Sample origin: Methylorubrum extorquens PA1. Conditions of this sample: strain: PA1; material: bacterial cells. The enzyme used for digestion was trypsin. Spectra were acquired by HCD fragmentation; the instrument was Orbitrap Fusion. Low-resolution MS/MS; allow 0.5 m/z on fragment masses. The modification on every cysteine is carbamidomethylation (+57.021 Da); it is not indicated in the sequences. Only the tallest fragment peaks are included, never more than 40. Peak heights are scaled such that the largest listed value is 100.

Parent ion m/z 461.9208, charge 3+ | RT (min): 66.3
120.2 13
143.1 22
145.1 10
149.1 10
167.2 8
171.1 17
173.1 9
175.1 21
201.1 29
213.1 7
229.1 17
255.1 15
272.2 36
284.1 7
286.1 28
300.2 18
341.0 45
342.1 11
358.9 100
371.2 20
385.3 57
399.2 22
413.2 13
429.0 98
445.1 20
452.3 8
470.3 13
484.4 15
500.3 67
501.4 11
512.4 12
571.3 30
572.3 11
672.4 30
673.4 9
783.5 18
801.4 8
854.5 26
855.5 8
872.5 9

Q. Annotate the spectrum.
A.
y1 175.1
y2 272.2
y3 385.3
y4 500.3
y5 571.3
y6 672.4
y7 801.4
y8 872.5
b2 171.1
b3 286.1
b4 399.2
b5 512.4
y2-NH3 255.1
y8-H2O 854.5
a2 143.1
y9-H2O(2+) or a5 484.4
y4 isotope 501.4
y5 isotope 572.3
y6 isotope 673.4
y8-H2O isotope 855.5

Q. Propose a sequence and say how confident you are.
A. VADIIAETADIPR
Confidence: 0.99